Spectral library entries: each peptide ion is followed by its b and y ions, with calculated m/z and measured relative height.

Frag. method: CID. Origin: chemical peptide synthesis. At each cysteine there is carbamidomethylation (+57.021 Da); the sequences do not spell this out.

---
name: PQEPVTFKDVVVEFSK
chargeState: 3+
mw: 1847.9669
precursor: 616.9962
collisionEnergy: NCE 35
moz: [191.110,226.119,234.145,305.166,354.700,355.161,381.213,404.234,452.214,464.250,510.256,521.764,525.795,551.282,571.298,599.329,609.324,620.832,649.853,652.330,670.366,699.387,708.393,734.888,747.914,799.398,807.461,808.422,812.435,851.938,876.464,922.488,927.493,1042.520,1050.583,1141.589,1197.651,1240.657,1298.699,1339.726,1397.767,1468.768,1494.820]
intensity: [1,16,4,1,1,30,15,1,3,2,12,31,13,18,15,24,24,1,12,15,7,4,45,7,100,27,29,10,91,4,35,64,3,1,9,1,3,1,2,1,1,1,1]
ann: ["y3^2","b2","y2","y5^2","y6^2","b3","y3","y7^2","b4","b8^2","y4","b9^2","y9^2","b5","b10^2","y10^2","y5","b11^2","y11^2","b6","b12^2","y12^2","y6","b13^2","y13^2","b7","y7","b14^2","y14^2","b15^2","y15^2","y8","b8","b9","y9","b10","y10","b11","y11","b12","y12","b13","y13"]

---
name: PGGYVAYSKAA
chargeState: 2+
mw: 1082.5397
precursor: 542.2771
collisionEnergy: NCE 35
moz: [155.081,161.092,212.103,270.145,289.187,355.198,375.166,376.219,436.729,462.235,474.235,493.751,497.753,545.272,610.320,708.335,709.388,795.367,872.451,923.462,929.473,986.494,994.499]
intensity: [2,5,16,1,16,1,58,45,1,7,82,1,81,6,100,49,69,22,5,35,19,19,2]
ann: ["b2","y2","b3","y5^2","y3","y7^2","b4","y4","y8^2","b9^2","b5","y10^2","b10^2","b6","y6","b7","y7","b8","y8","b9","y9","y10","b10"]

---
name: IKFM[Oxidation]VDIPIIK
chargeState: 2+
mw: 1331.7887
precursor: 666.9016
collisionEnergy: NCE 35
moz: [242.186,260.197,292.213,318.183,373.281,375.696,389.255,399.260,432.238,470.334,480.765,536.290,537.307,546.312,583.418,593.849,610.360,635.359,698.445,750.385,797.513,863.470,944.549,960.522,1073.606,1091.617,1186.690,1219.712]
intensity: [15,8,1,1,1,1,11,1,1,48,7,5,5,20,63,3,49,81,28,45,27,32,22,3,25,100,20,1]
ann: ["b2","y2","y5^2","b5^2","y3","b6^2","b3","y7^2","b7^2","y4","b8^2","b4","b9^2","y9^2","y5","b10^2","y10^2","b5","y6","b6","y7","b7","y8","b8","b9","y9","b10","y10"]

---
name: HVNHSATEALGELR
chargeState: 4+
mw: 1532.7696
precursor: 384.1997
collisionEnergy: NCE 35
moz: [119.071,175.119,176.092,192.428,209.126,216.107,237.637,288.138,288.203,292.803,294.179,316.483,323.656,329.698,351.178,354.177,373.184,394.219,395.207,416.199,417.246,433.221,438.702,453.893,466.244,474.220,474.267,480.261,488.236,523.777,530.762,559.273,575.268,587.351,623.794,658.388,680.336,698.863,747.353,787.431,876.396,947.433]
intensity: [1,2,1,1,1,1,8,5,5,1,6,2,1,1,1,11,4,1,1,1,3,1,6,1,1,100,100,1,1,1,10,1,1,1,1,1,1,1,1,1,1,1]
ann: ["b2^2","y1","b3^2","b5^3","y3^2","b6^3","y4^2","b5^2","y2","b8^3","y5^2","b9^3","b6^2","y6^2","b3","b10^3","b11^3","y7^2","y11^3","b12^3","y3","y12^3","b8^2","b13^3","y13^3","b9^2","y4","y9^2","b4","y10^2","b10^2","b11^2","b5","y5","b12^2","y6","b13^2","y13^2","b7","y7","b8","b9"]

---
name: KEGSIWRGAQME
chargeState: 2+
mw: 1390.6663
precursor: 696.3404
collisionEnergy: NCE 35
moz: [258.145,279.101,315.166,346.163,351.184,402.198,407.159,429.235,439.203,478.197,493.264,495.745,515.282,535.218,557.294,567.772,622.814,632.293,691.319,701.362,857.463,877.398,914.484,985.521,990.483,1077.515,1113.580,1134.536,1244.620,1263.579]
intensity: [7,10,2,1,1,3,3,1,1,2,6,1,11,5,42,2,91,12,6,2,28,80,4,34,24,14,20,100,2,82]
ann: ["b2","y2","b3","y6^2","b6^2","b4","y3","b7^2","y7^2","y4","b9^2","y8^2","b5","y5","b10^2","y10^2","b11^2","y11^2","y6","b6","b7","y7","b8","b9","y8","y9","b10","y10","b11","y11"]

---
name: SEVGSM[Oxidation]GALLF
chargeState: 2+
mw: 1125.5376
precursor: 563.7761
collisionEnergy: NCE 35
moz: [166.086,217.082,279.170,316.150,373.172,392.254,460.204,463.292,520.313,607.239,664.261,667.348,735.298,754.380,811.402,848.382,910.470,961.466]
intensity: [27,7,52,9,6,15,10,9,22,21,8,14,19,7,19,57,2,100]
ann: ["y1","b2","y2","b3","b4","y3","b5","y4","y5","b6","b7","y6","b8","y7","y8","b9","y9","b10"]

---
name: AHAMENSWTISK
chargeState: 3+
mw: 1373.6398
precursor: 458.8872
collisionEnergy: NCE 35
moz: [147.113,174.118,206.094,209.103,224.642,234.145,270.615,280.140,317.682,327.637,347.229,361.198,371.153,411.181,418.219,448.277,464.193,482.740,514.716,540.224,548.261,571.258,583.779,614.774,634.356,652.309,654.266,721.388,741.298,835.431,927.378,1028.425,1095.514]
intensity: [5,1,1,11,6,14,5,3,27,12,24,13,61,10,14,100,6,2,14,19,2,11,2,24,62,1,21,13,17,1,1,1,1]
ann: ["y1","y3^2","b4^2","b2","y4^2","y2","b5^2","b3","y5^2","b6^2","y3","y6^2","b7^2","b4","y7^2","y4","b8^2","y8^2","b9^2","b5","y9^2","b10^2","y10^2","b11^2","y5","y11^2","b6","y6","b7","y7","b8","b9","y9"]

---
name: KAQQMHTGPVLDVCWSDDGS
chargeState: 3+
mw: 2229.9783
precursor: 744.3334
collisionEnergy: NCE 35
moz: [278.098,294.152,328.198,362.682,393.125,413.205,456.257,480.157,490.243,539.777,587.297,596.319,653.832,666.237,703.366,724.356,783.382,825.404,826.267,876.421,882.425,888.372,919.937,925.336,952.401,977.451,979.478,1016.430,1034.964,1040.363,1063.475,1078.546,1153.447,1191.630,1252.515,1306.657,1349.568,1405.726]
intensity: [2,1,2,1,4,2,4,17,2,26,6,44,25,22,74,7,56,3,21,100,4,5,31,5,5,35,5,5,45,10,20,1,8,2,4,1,1,1]
ann: ["y3","b5^2","b3","b6^2","y4","b7^2","b4","y5","b9^2","b10^2","b5","b11^2","b12^2","y6","b13^2","b6","b14^2","b7","y7","b15^2","b8","y16^2","b16^2","y8","y17^2","b17^2","b9","y18^2","b18^2","y9","b19^2","b10","y10","b11","y11","b12","y12","b13"]